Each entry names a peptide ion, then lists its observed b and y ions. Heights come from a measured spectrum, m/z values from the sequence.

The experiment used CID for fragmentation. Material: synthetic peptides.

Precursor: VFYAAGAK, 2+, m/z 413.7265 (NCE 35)
147.113	1	y_1
173.608	1	y_4 2+
247.144	35	b_2
275.171	2	y_3
290.658	1	y_6 2+
346.208	2	y_4
364.192	1	y_7 2+
417.246	1	y_5
481.245	1	b_4
552.282	1	b_5
580.309	100	y_6
609.303	1	b_6
680.340	1	b_7
727.377	7	y_7

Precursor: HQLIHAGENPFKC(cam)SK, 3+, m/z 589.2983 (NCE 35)
190.108	1	b_3 2+
234.145	5	y_2
266.125	15	b_2
315.180	20	b_5 2+
350.698	11	b_6 2+
379.209	17	b_3
383.699	10	y_6 2+
394.175	19	y_3
440.721	16	y_7 2+
443.730	29	b_8 2+
492.293	29	b_4
500.752	46	b_9 2+
505.242	7	y_8 2+
522.270	13	y_4
533.753	17	y_9 2+
549.278	12	b_10 2+
569.271	53	y_10 2+
622.812	10	b_11 2+
629.352	19	b_5
669.339	11	y_5
686.860	8	b_12 2+
694.343	29	y_12 2+
700.389	9	b_6
750.885	100	y_13 2+
766.392	27	y_6
766.875	27	b_13 2+
810.391	25	b_14 2+
814.914	81	y_14 2+
880.435	15	y_7
886.453	10	b_8
1000.496	9	b_9
1009.477	4	y_8
1066.499	13	y_9
1137.536	7	y_10
1244.617	1	b_11
1274.595	1	y_11

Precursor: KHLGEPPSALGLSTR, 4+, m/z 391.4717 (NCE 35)
127.087	1	b_3 3+
146.094	1	b_4 3+
175.119	3	y_1
182.103	2	y_3 2+
189.108	1	b_5 3+
190.126	1	b_3 2+
218.637	1	b_4 2+
221.459	1	b_6 3+
238.645	10	y_4 2+
253.810	1	b_7 3+
266.161	1	b_2
267.156	14	y_5 2+
276.167	8	y_2
283.158	2	b_5 2+
306.500	2	b_9 3+
323.698	11	y_6 2+
331.685	2	b_6 2+
344.194	23	b_10 3+
359.216	2	y_7 2+
363.199	100	y_3
363.201	100	b_11 3+
379.245	3	b_3
380.211	3	b_7 2+
400.896	38	b_12 3+
402.732	2	y_8 2+
423.727	5	b_8 2+
429.907	18	b_13 3+
436.267	2	b_4
451.259	9	y_9 2+
459.246	94	b_9 2+
463.589	2	b_14 3+
476.283	14	y_4
478.928	2	y_14 3+
499.785	2	y_10 2+
515.788	50	b_10 2+
533.304	42	y_5
544.298	90	b_11 2+
564.306	1	y_11 2+
565.309	2	b_5
592.817	1	y_12 2+
600.840	6	b_12 2+
644.356	1	b_13 2+
646.388	1	y_6
649.359	1	y_13 2+
717.425	1	y_7
759.415	1	b_7
846.447	1	b_8
901.510	1	y_9
917.484	1	b_9
1087.589	1	b_11

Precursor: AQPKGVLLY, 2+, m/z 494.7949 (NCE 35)
182.081	16	y_1
200.103	29	b_2
213.129	1	b_4 2+
291.174	1	b_6 2+
295.165	7	y_2
297.156	1	b_3
346.721	1	y_6 2+
347.716	1	b_7 2+
395.247	5	y_7 2+
404.258	17	b_8 2+
408.249	2	y_3
425.251	1	b_4
459.276	1	y_8 2+
482.272	1	b_5
507.318	1	y_4
564.339	1	y_5
581.341	2	b_6
692.434	1	y_6
694.425	10	b_7
789.487	100	y_7
807.509	37	b_8

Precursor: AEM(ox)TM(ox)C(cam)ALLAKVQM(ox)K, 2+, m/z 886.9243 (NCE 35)
294.148	13	y_2
348.122	3	b_3
417.249	1	y_7 2+
422.207	14	y_3
449.170	4	b_4
509.310	1	y_9 2+
521.275	38	y_4
589.325	2	y_10 2+
596.205	7	b_5
649.370	60	y_5
662.843	11	y_11 2+
676.325	4	b_12 2+
713.367	18	y_12 2+
720.407	72	y_6
740.354	20	b_13 2+
756.236	8	b_6
786.884	59	y_13 2+
813.872	18	b_14 2+
827.273	12	b_7
833.491	100	y_7
851.406	20	y_14 2+
940.357	19	b_8
946.575	29	y_8
1017.612	26	y_9
1053.441	26	b_9
1124.479	39	b_10
1177.643	32	y_10
1252.573	6	b_11
1324.679	9	y_11
1351.642	37	b_12
1425.726	7	y_12
1479.700	26	b_13
1572.762	1	y_13
1626.736	2	b_14

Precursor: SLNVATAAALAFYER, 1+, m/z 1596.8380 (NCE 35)
467.225	17	y_3
614.293	36	y_4
657.357	8	b_7
685.330	48	y_5
728.394	40	b_8
798.414	56	y_6
799.431	100	b_9
869.452	30	y_7
912.515	55	b_10
940.489	60	y_8
983.552	57	b_11
1011.526	93	y_9
1183.611	20	y_11
1282.679	40	y_12
1293.684	16	b_13
1396.722	13	y_13
1422.726	9	b_14

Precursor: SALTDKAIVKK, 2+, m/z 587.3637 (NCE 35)
272.160	12	b_3
275.208	18	y_2
279.702	1	y_5 2+
343.750	3	y_6 2+
344.187	3	b_7 2+
373.208	10	b_4
374.276	18	y_3
401.263	1	y_7 2+
450.263	1	b_9 2+
451.787	30	y_8 2+
487.360	14	y_4
488.235	26	b_5
508.329	76	y_9 2+
514.311	12	b_10 2+
543.848	16	y_10 2+
558.397	33	y_5
616.330	4	b_6
686.492	62	y_6
687.367	29	b_7
800.451	46	b_8
801.519	40	y_7
899.520	100	b_9
902.567	43	y_8
1015.651	13	y_9
1027.615	50	b_10
1086.688	1	y_10

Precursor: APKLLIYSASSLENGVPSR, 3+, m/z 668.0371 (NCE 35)
258.150	1	y_5 2+
262.151	1	y_2
262.184	1	b_5 2+
297.192	1	b_3
315.172	1	y_6 2+
359.204	100	y_3
379.693	1	y_7 2+
400.257	1	b_7 2+
410.276	2	b_4
436.235	2	y_8 2+
443.773	1	b_8 2+
458.272	11	y_4
479.292	4	b_9 2+
479.751	4	y_9 2+
515.294	13	y_5
522.808	3	b_10 2+
523.267	8	y_10 2+
523.360	8	b_5
558.786	2	y_11 2+
566.324	7	b_11 2+
602.302	4	y_12 2+
622.866	8	b_12 2+
629.337	18	y_6
636.444	21	b_6
683.833	3	y_13 2+
687.387	14	b_13 2+
740.376	5	y_14 2+
744.409	15	b_14 2+
758.379	25	y_7
799.508	13	b_7
822.454	94	b_16 2+
853.460	2	y_16 2+
870.980	2	b_17 2+
871.463	10	y_8
886.540	6	b_8
914.496	3	b_18 2+
917.507	1	y_17 2+
957.577	4	b_9
958.495	6	y_9
1044.609	3	b_10
1045.527	4	y_10
1116.564	1	y_11
1131.641	3	b_11
1203.596	1	y_12
1244.725	1	b_12

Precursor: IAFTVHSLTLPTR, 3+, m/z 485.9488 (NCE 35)
175.119	1	y_1
185.128	8	b_2
187.113	1	y_3 2+
243.655	1	y_4 2+
276.167	1	y_2
294.179	1	y_5 2+
332.197	1	b_3
335.190	1	b_6 2+
350.721	1	y_6 2+
373.219	6	y_3
378.706	1	b_7 2+
394.237	1	y_7 2+
433.245	1	b_4
435.248	2	b_8 2+
462.767	1	y_8 2+
486.303	1	y_4
512.301	3	y_9 2+
532.313	1	b_5
542.313	1	b_10 2+
562.825	6	y_10 2+
587.351	5	y_5
590.840	1	b_11 2+
636.359	100	y_11 2+
669.372	1	b_6
671.878	20	y_12 2+
700.435	1	y_6
756.404	1	b_7
787.467	1	y_7
869.488	1	b_8
924.526	1	y_8
970.536	1	b_9
1023.595	1	y_9
1083.620	1	b_10

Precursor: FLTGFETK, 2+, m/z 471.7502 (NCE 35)
147.113	1	y_1
248.160	4	y_2
261.160	32	b_2
341.674	1	y_6 2+
362.207	7	b_3
377.203	1	y_3
398.216	1	y_7 2+
419.229	1	b_4
524.271	2	y_4
566.297	1	b_5
581.293	11	y_5
682.341	100	y_6
695.340	2	b_6
795.425	2	y_7
796.388	2	b_7

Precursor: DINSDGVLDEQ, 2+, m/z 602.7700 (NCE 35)
229.118	1	b_2
276.119	6	y_2
343.161	3	b_3
391.146	27	y_3
430.193	6	b_4
504.230	100	y_4
545.220	9	b_5
603.298	1	y_5
660.320	9	y_6
701.310	86	b_7
775.347	10	y_7
814.394	35	b_8
862.379	6	y_8
929.421	11	b_9
976.422	2	y_9
1058.464	17	b_10